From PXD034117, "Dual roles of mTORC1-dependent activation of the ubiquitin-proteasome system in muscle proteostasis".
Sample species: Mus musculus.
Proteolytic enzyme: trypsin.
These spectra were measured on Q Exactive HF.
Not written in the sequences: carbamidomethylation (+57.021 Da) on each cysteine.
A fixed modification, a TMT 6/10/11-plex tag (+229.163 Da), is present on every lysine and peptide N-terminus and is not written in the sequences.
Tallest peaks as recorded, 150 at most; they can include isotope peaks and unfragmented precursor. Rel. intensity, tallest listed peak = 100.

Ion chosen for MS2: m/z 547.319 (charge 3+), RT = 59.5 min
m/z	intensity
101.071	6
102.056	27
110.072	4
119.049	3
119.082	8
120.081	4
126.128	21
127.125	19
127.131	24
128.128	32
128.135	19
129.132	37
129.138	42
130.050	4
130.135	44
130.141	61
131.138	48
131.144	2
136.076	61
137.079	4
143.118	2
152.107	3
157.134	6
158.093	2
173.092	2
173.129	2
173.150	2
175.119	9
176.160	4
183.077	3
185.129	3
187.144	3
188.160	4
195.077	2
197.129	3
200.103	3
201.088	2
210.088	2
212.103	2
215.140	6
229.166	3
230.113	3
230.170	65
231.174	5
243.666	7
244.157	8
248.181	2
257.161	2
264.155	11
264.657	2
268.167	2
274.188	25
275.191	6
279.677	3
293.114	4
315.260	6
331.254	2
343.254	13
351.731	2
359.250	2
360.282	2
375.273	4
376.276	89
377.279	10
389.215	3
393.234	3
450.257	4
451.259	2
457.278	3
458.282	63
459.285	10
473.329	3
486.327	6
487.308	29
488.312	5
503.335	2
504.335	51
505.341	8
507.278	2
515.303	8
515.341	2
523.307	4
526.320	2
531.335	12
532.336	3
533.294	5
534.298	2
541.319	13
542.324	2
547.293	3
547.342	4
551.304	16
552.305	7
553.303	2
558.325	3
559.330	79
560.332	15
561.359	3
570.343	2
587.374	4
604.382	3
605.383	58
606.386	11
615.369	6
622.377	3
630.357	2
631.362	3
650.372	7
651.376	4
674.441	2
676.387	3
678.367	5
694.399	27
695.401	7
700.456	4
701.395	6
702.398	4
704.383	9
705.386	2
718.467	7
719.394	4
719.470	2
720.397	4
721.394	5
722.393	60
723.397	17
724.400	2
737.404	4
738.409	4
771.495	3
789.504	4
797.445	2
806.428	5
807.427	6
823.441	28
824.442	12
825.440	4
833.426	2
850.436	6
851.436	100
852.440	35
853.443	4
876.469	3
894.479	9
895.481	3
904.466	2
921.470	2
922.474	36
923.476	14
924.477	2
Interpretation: LDTYEALTQK (secure)
Mods: only the fixed ones | Chemical formula: C68[13C]8H124N14[15N]2O23 | Explained intensity: 81% | Bond coverage: 9 of 9 | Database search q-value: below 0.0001 | Protein match: Transferrin receptor protein 1 (Tfrc, Q62351) | Protein's organism: Mus musculus | Residues the ladder does not order: none
Marked peaks:
  101.071 Imm-Q
  102.056 Imm-E
  126.128 reporter ion
  127.125 reporter ion
  127.131 reporter ion
  128.128 reporter ion
  128.135 reporter ion
  129.132 reporter ion
  129.138 reporter ion
  130.135 reporter ion
  130.141 reporter ion
  131.138 reporter ion
  131.144 reporter ion
  136.076 Imm-Y
  137.079 Imm-Y M+1
  157.134 int(AL-CO)
  173.092 int(EA-CO)
  183.077 int(EA-H2O)
  185.129 int(AL)
  187.144 int(LT-CO)
  197.129 int(LT-H2O)
  201.088 int(EA)
  212.103 int(TQ-H2O)
  215.140 int(LT)
  230.113 int(TQ)
  230.170 intact tag
  231.174 intact tag M+1
  244.157 y_2-NH3²⁺
  293.114 int(YE)
  315.260 a_1
  343.254 b_1
  359.250 y_1-NH3
  376.276 y_1
  377.279 y_1 M+1
  458.282 b_2
  459.285 b_2 M+1
  486.327 y_2-H2O
  487.308 y_2-NH3
  488.312 y_2-NH3 M+1
  504.335 y_2
  505.341 y_2 M+1
  531.335 a_3
  532.336 a_3 M+1
  559.330 b_3
  560.332 b_3 M+1
  587.374 y_3-H2O
  605.383 y_3
  606.386 y_3 M+1
  694.399 a_4
  695.401 a_4 M+1
  700.456 y_4-H2O
  704.383 b_4-H2O
  705.386 b_4-H2O M+1
  718.467 y_4
  719.470 y_4 M+1
  722.393 b_4
  723.397 b_4 M+1
  724.400 b_4 M+2
  771.495 y_5-H2O
  789.504 y_5
  823.441 a_5
  824.442 a_5 M+1
  825.440 a_5 M+2
  833.426 b_5-H2O
  851.436 b_5
  852.440 b_5 M+1
  853.443 b_5 M+2
  894.479 a_6
  895.481 a_6 M+1
  904.466 b_6-H2O
  922.474 b_6
  923.476 b_6 M+1
  924.477 b_6 M+2